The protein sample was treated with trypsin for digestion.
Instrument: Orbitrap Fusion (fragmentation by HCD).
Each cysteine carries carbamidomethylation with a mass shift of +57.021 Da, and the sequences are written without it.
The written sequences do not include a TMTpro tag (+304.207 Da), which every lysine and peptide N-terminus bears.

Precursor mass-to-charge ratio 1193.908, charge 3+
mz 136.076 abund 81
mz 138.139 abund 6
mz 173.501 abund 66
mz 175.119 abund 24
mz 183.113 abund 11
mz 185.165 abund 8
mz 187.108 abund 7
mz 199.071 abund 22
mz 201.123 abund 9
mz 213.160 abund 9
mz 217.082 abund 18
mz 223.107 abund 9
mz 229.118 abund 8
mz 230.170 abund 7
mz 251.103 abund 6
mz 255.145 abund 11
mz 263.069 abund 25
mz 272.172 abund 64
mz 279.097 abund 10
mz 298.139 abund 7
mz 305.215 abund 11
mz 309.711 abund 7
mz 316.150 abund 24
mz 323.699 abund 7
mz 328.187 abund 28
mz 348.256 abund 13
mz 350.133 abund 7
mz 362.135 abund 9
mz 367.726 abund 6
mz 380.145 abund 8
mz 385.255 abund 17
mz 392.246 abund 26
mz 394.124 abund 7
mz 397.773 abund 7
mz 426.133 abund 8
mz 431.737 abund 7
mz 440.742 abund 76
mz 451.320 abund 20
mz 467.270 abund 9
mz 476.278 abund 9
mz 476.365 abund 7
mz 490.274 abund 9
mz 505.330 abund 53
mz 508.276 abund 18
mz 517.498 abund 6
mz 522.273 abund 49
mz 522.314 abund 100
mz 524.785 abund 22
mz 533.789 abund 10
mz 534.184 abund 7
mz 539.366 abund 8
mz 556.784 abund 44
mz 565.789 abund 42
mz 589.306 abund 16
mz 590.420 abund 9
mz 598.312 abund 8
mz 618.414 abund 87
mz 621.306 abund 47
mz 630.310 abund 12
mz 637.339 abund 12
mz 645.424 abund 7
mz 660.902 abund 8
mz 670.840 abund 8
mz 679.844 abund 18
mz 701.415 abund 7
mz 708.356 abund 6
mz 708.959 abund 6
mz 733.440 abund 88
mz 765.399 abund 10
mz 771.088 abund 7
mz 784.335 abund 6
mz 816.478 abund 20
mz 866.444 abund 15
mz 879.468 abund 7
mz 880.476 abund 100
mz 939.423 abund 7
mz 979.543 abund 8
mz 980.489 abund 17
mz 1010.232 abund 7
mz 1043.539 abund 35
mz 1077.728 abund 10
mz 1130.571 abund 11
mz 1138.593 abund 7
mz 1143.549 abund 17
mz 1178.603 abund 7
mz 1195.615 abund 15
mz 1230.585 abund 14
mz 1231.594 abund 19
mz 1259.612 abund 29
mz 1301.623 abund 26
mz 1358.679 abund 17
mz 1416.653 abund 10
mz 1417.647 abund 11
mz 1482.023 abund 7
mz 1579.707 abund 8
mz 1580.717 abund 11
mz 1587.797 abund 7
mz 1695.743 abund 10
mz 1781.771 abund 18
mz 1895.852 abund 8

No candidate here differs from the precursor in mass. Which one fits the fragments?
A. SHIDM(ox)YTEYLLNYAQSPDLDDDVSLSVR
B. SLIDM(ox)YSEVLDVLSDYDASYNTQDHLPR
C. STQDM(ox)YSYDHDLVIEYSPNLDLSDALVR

Answer B: SLIDM(ox)YSEVLDVLSDYDASYNTQDHLPR.

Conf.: high, 99%
Fragment ions: 136.076 -> Y immonium; 175.119 -> y1; 183.113 -> int. LS-H2O; 185.165 -> int. VL-CO; 199.071 -> int. SE-H2O; 201.123 -> int. LS; 213.160 -> int. VL; 217.082 -> int. SE; 223.107 -> int. YS-CO; 229.118 -> int. ID; 251.103 -> int. YS; 255.145 -> y2-NH3; 263.069 -> int. DM(ox); 272.172 -> y2; 279.097 -> int. DY; 298.139 -> int. SEV-H2O; 305.215 -> cleaved tag; 316.150 -> int. SEV; 328.187 -> int. VLD; 350.133 -> int. YDA; 362.135 -> int. YSE-H2O; 380.145 -> int. YSE; 385.255 -> y3; 392.246 -> b1; 394.124 -> int. DYD; 426.133 -> int. DM(ox)Y; 505.330 -> b2; 522.314 -> y4; 590.420 -> a3; 618.414 -> b3; 637.339 -> y5; 733.440 -> b4; 765.399 -> y6; 816.478 -> b5-CH4SO; 866.444 -> y7; 880.476 -> b5; 939.423 -> y16-NH3++; 979.543 -> b6-CH4SO; 980.489 -> y8; 1043.539 -> b6; 1130.571 -> b7; 1143.549 -> y9; 1195.615 -> b8-CH4SO; 1230.585 -> y10; 1231.594 -> y10 isotope; 1259.612 -> b8; 1301.623 -> y11; 1358.679 -> b9; 1416.653 -> y12; 1417.647 -> y12 isotope; 1579.707 -> y13; 1580.717 -> y13 isotope; 1781.771 -> y15